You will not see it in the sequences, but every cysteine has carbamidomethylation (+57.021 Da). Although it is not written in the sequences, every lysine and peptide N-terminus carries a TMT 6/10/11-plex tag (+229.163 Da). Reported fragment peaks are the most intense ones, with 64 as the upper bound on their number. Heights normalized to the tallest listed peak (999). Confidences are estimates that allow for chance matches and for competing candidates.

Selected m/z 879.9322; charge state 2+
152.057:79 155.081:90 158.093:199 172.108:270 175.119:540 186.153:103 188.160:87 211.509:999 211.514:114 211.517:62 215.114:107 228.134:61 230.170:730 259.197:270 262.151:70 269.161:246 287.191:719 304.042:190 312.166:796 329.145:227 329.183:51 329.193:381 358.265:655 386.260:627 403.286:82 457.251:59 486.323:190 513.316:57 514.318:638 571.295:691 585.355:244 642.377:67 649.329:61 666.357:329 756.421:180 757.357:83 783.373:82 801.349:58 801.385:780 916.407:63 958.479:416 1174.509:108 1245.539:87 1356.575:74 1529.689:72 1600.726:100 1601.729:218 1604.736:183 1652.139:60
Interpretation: GVQAGNSDTEGGQPGR, 0.99
PTMs: only the fixed ones
Theoretical neutral mass: 1757.8495 Da
Precursor error: +0.2 ppm
Matched intensity: 70%
Bonds covered: 12 of 15
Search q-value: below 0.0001
Protein: Apoptotic chromatin condensation inducer in the nucleus (Acin1, Q9JIX8)
Position in protein: 832-847
Taxon: Mus musculus
Neutral mass: 1757.850 Da
Annotation:
312.166,y3-NH3
801.385,y8
230.170,cleaved tag
287.191,b1
571.295,y6
358.265,a2
514.318,b3
386.260,b2
175.119,y1
958.479,b8
329.193,y3
259.197,a1
585.355,b4
158.093,y1-NH3
486.323,a3
756.421,b6
1174.509,y12
215.114,y2-NH3
155.081,int PG
1245.539,y13
783.373,y8-H2O
1356.575,y14-NH3
642.377,b5
916.407,y9
228.134,int VQ
457.251,y4

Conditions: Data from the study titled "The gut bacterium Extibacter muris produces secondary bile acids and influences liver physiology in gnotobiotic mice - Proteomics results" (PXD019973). Organism of origin: Mus musculus. Sample conditions: material: liver. Protease used: trypsin. The mass spectrometer was Q Exactive HF.